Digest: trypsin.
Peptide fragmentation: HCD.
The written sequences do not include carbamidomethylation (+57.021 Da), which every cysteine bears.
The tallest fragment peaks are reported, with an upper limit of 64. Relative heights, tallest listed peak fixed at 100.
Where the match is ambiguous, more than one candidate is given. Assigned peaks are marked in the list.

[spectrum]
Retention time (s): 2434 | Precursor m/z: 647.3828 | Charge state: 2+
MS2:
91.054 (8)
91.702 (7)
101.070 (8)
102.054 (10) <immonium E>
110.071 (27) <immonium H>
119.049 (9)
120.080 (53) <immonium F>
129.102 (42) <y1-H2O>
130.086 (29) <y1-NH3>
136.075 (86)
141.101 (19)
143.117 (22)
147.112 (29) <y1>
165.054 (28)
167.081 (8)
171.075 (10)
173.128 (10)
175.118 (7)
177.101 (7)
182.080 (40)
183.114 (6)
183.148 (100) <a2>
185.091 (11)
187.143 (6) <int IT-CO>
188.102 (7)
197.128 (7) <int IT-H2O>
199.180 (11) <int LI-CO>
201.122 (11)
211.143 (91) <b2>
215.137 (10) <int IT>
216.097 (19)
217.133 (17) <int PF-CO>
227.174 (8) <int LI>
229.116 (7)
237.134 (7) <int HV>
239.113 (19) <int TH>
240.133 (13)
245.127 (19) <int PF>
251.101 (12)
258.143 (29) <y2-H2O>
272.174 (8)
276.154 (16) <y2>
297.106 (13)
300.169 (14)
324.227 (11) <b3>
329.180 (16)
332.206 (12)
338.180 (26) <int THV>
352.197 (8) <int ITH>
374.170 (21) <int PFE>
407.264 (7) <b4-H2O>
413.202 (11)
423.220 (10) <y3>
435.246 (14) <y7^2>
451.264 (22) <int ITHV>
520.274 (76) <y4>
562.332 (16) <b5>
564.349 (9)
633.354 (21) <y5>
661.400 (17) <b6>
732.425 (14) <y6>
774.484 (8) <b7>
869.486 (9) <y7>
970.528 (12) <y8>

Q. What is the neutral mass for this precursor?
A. A neutral mass of 1292.751 Da follows from (m/z − 1.00728) × 2.

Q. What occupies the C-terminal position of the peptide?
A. Lysine, K.

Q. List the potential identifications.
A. PLITHVLPFEK, very high